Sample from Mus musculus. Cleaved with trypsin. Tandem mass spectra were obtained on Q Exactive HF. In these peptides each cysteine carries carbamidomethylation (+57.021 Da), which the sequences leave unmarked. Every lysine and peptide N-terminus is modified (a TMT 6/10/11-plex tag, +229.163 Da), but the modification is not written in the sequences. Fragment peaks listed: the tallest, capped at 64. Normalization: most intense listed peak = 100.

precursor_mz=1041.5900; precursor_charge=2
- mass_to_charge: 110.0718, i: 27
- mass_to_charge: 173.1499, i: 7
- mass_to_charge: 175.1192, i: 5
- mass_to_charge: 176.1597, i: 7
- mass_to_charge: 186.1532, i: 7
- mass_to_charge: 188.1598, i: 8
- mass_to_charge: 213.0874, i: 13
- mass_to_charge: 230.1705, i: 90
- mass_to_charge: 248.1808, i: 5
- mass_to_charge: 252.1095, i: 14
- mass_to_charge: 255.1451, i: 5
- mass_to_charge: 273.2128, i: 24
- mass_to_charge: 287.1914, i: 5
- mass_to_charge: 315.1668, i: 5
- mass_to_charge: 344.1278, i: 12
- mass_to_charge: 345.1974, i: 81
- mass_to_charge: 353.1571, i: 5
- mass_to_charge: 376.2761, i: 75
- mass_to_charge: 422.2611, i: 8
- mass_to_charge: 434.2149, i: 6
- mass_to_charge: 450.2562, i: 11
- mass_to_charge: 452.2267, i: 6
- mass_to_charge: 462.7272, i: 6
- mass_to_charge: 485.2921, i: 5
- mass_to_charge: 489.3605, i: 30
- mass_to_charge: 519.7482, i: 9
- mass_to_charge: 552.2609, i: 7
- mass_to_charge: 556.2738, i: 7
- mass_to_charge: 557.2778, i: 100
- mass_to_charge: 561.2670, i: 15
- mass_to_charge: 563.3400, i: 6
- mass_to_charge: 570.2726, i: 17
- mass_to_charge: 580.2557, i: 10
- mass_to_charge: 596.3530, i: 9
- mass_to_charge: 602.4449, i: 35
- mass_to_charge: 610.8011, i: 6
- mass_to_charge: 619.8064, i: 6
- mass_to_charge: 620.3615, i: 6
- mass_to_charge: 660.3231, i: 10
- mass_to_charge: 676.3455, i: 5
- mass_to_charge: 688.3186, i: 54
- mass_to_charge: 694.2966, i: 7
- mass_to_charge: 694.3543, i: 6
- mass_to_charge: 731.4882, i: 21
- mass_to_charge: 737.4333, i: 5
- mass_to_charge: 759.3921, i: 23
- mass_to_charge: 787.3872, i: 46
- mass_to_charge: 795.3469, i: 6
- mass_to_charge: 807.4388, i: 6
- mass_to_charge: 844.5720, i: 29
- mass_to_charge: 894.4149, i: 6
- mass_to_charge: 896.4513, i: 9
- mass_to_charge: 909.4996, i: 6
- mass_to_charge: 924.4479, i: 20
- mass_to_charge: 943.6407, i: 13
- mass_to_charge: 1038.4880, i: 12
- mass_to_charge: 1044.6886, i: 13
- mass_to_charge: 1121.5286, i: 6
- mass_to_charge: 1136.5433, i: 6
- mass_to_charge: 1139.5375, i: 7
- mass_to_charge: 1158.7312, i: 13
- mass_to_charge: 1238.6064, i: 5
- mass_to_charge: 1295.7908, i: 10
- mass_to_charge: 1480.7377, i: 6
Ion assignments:
mz,ion
110.0718,imm. H
213.0874,internal PD
230.1705,whole tag
252.1095,internal HN
315.1668,internal NTV
344.1278,internal PDM
345.1974,b1
353.1571,internal HNT
376.2761,y1
452.2267,internal VHNT
489.3605,y2
519.7482,b7++
557.2778,b3
561.2670,b8-H2O++
570.2726,b8++
580.2557,internal PDMVH
602.4449,y3
610.8011,b9-H2O++
619.8064,b9++
660.3231,a4
676.3455,b10++
688.3186,b4
694.2966,internal PDMVHN
731.4882,y4
759.3921,a5
787.3872,b5
844.5720,y5
896.4513,a6
924.4479,b6
943.6407,y6
1038.4880,b7
1044.6886,y7
1121.5286,b8-H2O
1139.5375,b8
1158.7312,y8
1238.6064,b9
1295.7908,y9
1480.7377,b11
Proposed peptide: DPDMVHNTVLELIK
How sure: secure, 99%
Mods: only the fixed ones; Formula: C87[13C]8H158N20[15N]2O27S; Intensity explained: 82%; Backbone bonds with an ion: 12 of 13; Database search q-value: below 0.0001; Observed mass: 2081.165 Da; Stretches of unproven order: P2-D3